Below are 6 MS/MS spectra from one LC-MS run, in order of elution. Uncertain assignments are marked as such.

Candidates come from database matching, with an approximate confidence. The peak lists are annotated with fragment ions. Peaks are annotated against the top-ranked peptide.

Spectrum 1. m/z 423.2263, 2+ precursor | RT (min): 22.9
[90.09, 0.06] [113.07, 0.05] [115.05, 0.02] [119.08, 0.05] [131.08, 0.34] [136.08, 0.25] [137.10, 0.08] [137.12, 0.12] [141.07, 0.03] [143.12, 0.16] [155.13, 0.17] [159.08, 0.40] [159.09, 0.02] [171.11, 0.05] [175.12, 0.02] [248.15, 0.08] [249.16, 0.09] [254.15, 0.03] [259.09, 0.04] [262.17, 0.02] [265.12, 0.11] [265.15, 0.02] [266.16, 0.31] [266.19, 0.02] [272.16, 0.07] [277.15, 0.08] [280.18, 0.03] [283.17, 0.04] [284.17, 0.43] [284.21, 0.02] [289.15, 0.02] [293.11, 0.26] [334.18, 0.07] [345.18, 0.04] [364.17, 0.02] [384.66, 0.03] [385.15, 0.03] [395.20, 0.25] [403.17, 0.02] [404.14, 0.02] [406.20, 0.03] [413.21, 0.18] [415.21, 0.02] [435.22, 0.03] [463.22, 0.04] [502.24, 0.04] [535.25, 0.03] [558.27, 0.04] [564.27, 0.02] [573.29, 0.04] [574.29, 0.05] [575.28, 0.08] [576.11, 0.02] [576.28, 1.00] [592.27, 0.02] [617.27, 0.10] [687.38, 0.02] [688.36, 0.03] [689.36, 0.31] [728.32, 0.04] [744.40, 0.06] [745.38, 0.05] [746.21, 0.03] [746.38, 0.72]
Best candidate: no confident match

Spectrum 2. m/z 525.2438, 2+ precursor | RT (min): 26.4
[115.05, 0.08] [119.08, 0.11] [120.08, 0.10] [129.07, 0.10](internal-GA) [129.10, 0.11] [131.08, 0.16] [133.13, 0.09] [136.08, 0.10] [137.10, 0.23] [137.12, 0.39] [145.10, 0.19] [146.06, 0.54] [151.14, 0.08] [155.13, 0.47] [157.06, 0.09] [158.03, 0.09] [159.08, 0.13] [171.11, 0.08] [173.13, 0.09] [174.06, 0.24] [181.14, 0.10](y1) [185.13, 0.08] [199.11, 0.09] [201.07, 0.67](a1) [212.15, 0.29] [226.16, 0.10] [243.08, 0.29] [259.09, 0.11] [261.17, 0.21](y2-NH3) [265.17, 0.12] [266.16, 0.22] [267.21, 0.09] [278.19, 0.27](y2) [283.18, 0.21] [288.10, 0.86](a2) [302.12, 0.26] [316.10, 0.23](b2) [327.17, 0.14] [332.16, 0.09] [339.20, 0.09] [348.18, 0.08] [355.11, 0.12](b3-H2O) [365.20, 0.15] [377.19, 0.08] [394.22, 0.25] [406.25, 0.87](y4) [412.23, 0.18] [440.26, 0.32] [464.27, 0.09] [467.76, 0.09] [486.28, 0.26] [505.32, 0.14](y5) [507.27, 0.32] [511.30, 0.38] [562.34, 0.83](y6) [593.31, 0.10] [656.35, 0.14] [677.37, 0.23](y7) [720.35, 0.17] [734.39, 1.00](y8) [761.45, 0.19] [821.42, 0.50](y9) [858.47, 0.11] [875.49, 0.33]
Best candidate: C[+125.0477]SGDGVGAPR[+6.0201]
Conf.: probable, 90%

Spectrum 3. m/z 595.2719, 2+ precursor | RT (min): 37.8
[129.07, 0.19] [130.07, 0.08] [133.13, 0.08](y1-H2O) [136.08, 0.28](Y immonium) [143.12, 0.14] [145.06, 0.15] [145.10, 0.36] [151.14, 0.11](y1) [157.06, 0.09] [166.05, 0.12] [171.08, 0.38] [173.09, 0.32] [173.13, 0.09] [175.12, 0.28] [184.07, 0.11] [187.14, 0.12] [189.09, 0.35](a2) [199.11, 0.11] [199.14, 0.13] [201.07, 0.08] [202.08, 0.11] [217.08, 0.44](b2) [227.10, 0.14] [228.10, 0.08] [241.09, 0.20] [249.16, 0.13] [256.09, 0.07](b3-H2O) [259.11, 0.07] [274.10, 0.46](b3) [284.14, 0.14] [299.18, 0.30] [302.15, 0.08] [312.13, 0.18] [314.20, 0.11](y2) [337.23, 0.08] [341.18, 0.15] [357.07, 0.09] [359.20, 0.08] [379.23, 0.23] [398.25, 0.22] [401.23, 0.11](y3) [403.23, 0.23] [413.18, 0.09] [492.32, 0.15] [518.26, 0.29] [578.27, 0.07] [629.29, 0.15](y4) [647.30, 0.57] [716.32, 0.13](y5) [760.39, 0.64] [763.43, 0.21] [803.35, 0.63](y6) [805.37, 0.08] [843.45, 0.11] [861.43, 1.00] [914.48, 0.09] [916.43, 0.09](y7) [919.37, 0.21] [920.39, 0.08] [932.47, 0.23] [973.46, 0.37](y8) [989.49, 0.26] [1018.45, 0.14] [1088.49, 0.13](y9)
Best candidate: TDGLSSC[+125.0477]SYK[+4.0251]
Conf.: probable, 90%

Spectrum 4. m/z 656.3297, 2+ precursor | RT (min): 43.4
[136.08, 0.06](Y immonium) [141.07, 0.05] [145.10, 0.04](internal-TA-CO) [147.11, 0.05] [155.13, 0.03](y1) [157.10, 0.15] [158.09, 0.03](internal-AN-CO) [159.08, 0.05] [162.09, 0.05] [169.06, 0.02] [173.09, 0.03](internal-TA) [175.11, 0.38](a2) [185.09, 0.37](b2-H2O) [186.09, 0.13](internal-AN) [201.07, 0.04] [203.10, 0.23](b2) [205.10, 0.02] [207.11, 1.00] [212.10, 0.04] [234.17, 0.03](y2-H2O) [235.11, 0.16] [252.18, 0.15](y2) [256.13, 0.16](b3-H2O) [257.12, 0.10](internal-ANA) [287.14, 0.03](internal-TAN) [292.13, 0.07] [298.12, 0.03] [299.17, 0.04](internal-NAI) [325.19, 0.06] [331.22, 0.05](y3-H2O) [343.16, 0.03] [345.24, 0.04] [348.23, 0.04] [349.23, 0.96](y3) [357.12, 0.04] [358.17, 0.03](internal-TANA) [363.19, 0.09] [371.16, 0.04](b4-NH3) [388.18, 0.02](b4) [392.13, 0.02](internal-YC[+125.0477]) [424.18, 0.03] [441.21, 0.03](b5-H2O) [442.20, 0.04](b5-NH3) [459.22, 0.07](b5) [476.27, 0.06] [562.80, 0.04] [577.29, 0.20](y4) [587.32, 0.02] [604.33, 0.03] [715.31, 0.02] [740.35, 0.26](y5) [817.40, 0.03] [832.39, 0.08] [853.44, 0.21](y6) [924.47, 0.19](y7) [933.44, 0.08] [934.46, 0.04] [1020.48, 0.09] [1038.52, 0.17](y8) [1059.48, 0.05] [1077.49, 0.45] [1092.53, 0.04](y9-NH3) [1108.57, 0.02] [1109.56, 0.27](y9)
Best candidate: TTANAIYC[+125.0477]PPK[+8.0142]
Conf.: probable, 90%

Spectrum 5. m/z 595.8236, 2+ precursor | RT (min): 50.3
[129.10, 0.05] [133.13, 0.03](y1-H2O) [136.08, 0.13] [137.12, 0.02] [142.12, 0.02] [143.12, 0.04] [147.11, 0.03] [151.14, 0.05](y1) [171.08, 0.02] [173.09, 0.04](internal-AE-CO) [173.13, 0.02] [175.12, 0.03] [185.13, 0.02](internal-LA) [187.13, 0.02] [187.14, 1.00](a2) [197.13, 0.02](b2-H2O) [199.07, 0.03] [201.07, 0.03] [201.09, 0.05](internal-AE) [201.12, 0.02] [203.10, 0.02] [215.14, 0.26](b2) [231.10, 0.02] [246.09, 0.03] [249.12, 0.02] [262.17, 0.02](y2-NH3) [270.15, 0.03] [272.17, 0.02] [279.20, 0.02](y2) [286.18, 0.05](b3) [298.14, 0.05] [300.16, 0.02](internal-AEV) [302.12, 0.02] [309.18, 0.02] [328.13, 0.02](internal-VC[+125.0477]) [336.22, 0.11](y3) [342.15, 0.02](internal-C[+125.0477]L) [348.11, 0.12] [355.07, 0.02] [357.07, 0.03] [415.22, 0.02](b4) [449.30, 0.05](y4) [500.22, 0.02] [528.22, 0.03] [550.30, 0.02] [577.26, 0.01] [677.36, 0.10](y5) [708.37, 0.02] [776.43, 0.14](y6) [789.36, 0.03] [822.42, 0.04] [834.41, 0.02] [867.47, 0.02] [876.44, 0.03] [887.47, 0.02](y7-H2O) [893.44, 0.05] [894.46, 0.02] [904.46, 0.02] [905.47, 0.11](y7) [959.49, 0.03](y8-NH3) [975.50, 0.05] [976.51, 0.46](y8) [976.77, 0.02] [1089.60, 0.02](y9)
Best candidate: TLAEVC[+125.0477]LGQK[+4.0251]
Conf.: probable, 90%

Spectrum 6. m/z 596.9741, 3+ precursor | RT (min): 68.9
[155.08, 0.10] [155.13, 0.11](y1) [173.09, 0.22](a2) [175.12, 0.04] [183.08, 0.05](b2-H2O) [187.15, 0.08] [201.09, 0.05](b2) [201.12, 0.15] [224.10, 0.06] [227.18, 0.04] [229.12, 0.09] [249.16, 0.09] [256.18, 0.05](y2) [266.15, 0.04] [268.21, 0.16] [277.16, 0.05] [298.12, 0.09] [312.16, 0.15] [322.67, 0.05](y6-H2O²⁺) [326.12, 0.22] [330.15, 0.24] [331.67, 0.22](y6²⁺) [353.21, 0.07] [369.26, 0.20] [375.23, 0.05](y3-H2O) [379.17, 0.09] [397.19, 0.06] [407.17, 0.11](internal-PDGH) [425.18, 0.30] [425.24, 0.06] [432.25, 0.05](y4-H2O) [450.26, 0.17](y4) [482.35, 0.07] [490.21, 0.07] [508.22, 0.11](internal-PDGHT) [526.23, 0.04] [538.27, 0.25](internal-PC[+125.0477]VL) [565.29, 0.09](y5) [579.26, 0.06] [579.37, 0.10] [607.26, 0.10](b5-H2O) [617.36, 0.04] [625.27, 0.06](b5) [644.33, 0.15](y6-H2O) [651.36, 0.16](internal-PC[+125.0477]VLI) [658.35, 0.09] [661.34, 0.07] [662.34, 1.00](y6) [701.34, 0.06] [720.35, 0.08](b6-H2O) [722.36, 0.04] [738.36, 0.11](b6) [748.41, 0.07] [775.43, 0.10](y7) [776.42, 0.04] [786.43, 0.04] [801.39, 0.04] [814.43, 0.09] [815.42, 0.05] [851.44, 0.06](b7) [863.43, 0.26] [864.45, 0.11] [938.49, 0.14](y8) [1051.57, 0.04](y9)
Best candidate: EAPC[+125.0477]VLIYIPDGHTK[+8.0142]
Conf.: probable, 90%

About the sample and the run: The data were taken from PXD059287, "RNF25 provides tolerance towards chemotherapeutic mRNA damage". Sample from Homo sapiens. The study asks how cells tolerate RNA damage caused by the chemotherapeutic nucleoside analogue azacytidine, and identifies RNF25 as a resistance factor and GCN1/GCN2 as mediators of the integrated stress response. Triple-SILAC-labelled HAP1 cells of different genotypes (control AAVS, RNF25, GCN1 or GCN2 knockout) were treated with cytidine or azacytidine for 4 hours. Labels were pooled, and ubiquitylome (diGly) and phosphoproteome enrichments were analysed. SILAC HAP1 lysates (RIPA, 500 mM NaCl, sonication) pooled 1:1:1, acetone precipitated, trypsin digested; diGly antibody or TiO2 enrichment, SCX fractionation, StageTips; nanoLC C18 55 cm, DDA top15 HCD on Orbitrap. The sample: strain: HAP1; material: cells; dose: 5 µM; time: 4 hours; extract: diGly (ubiquitin remnant) peptide enrichment. Peptides were generated by digestion with trypsin. MS/MS on Q Exactive Plus, fragmentation by HCD.